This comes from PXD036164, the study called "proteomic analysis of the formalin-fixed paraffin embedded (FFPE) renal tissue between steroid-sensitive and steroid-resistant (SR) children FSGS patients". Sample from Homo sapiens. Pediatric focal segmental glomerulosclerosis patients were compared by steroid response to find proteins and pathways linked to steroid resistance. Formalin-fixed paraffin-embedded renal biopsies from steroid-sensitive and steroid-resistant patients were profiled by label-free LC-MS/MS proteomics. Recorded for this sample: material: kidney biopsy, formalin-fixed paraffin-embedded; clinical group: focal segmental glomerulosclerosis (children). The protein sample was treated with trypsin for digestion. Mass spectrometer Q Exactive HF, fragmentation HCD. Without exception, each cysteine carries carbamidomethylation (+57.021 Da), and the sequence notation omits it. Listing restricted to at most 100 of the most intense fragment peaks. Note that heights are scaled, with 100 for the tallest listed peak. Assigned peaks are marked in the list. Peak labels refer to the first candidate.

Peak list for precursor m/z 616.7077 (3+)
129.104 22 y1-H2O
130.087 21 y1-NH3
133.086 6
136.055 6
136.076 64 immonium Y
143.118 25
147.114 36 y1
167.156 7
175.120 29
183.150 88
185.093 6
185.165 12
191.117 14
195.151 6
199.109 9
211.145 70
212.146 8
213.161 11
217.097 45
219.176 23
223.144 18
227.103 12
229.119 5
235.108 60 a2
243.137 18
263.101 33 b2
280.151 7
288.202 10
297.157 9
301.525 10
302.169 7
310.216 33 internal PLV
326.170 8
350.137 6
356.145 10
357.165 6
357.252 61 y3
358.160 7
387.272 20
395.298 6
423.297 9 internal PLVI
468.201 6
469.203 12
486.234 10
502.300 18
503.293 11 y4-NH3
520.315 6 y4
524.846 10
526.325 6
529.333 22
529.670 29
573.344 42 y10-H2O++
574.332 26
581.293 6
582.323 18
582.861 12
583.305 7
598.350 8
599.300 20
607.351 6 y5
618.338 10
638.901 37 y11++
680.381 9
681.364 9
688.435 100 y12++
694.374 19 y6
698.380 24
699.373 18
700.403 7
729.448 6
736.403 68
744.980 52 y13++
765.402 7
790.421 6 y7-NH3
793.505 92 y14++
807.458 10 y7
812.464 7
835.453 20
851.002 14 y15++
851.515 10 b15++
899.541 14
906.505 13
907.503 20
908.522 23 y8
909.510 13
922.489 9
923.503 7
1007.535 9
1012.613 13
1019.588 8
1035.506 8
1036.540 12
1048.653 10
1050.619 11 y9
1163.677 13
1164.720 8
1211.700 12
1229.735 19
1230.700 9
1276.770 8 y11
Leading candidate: FDPLVILK[Methyl]TLSSYPIK [fairly high, 90%]
Mods: methylation on K8
Chemical formula: C90H146N18O23
Theoretical neutral mass: 1847.0808 Da
Explained intensity: 41%
Order not fixed by the main ion series: P14-I15